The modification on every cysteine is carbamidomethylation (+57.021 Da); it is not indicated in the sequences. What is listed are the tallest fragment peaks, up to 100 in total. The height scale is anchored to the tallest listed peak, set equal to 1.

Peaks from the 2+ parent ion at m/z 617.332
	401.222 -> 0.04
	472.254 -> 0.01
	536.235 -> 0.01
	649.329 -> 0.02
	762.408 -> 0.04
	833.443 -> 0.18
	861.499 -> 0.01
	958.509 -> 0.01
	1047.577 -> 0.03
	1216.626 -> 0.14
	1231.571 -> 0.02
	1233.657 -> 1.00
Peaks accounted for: 536.235: y4, 649.329: y5, 762.408: y6, 833.443: y7, 1047.577: y8, 401.222: b2, 472.254: b3, 958.509: b7, 1233.657: p
Likeliest peptide: WK[hydroxyisobutyryl]ALIEMEK
Match confidence: 0.90
Lower-ranked matches: -
Mods: hydroxyisobutyrylation on K2
Calculated mass: 1232.6475 Da
Backbone bonds with an ion: 6 of 8
Species: Mus musculus
Observed mass: 1232.649 Da
Order not shown by the fragments: E6-M7, E8-K9

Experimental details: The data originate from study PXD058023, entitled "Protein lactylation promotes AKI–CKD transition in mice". The sample originates from Mus musculus. Conditions of this sample: material: kidney. Peptides were produced with trypsin as the protease. What were the spectra measured on? timsTOF Pro. Processing: isotope clusters collapsed and converted to charge 1; other peaks left as measured.